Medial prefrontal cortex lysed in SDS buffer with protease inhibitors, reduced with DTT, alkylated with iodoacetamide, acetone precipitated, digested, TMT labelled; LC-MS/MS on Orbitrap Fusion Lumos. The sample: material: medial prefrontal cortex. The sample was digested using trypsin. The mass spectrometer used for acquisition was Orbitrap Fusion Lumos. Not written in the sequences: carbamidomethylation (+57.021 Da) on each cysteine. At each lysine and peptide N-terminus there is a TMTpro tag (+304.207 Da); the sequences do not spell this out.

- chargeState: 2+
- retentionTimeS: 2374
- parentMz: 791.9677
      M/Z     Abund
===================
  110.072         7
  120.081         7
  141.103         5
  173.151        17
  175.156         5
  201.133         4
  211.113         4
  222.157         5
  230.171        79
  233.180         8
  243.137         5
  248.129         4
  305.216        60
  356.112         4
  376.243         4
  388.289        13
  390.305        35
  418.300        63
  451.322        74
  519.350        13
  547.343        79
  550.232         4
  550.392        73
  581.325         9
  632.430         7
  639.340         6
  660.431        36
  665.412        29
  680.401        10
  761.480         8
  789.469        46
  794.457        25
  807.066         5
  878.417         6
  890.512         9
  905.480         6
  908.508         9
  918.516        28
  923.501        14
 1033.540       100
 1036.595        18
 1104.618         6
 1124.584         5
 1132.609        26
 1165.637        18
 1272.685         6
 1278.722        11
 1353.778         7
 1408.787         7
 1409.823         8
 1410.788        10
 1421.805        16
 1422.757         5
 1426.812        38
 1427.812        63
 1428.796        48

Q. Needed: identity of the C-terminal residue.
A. Lysine [K].

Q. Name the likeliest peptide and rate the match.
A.
  LELEEDVK 99%

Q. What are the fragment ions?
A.
  243.14 internal-EL
  305.22 tag ion
  390.31 a1
  418.30 b1
  451.32 y1
  519.35 a2
  547.34 b2
  550.39 y2
  632.43 a3
  660.43 b3
  665.41 y3
  761.48 a4
  789.47 b4
  794.46 y4
  905.48 y5-H2O
  918.52 b5
  923.50 y5
  1033.54 b6
  1036.60 y6
  1104.62 a7
  1132.61 b7
  1165.64 y7